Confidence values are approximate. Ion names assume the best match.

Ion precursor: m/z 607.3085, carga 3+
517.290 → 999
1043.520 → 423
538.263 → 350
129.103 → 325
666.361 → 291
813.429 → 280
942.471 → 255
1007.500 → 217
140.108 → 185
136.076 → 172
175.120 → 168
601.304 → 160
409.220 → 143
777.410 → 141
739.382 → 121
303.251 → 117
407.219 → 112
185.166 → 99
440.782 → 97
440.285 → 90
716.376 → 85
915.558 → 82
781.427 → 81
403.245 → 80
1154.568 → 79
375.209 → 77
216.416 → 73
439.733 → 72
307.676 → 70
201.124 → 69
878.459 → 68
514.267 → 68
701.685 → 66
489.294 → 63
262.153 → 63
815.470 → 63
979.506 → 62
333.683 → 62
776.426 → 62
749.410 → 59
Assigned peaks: y1 175.120, y2 262.153, y3 409.220, y4 538.263, y5 666.361, y5^2+ 333.683, y6 813.429, y6^2+ 407.219, y7 942.471, y8 1043.520, b3 403.245, b4 517.290, b5^2+ 307.676, b6 777.410, b7 878.459, b7^2+ 439.733, b8 1007.500, b9 1154.568, a4 489.294, a6 749.410, a8 979.506, precursor-18^3+ 601.304, immonium Y 136.076
Likeliest peptide: RVFNPYTEFKEFSR
Reliability: very high
Mods: none | Formula: C85H122N22O23 | Precursor error: -0.9 ppm | Bond coverage: 11 of 13 | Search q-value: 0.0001 | Protein match: EF-hand domain-containing protein D2 (EFHD2, Q96C19) | Neutral mass: 1818.904 Da | Order taken from the database: R1-F3

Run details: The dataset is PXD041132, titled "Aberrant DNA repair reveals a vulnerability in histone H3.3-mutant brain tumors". Species sampled: Homo sapiens. Sample conditions: strain: U2OS; material: cells (histone gel bands from total extract). Proteins were digested with trypsin. Fragmentation by HCD; spectra measured on Q Exactive HF.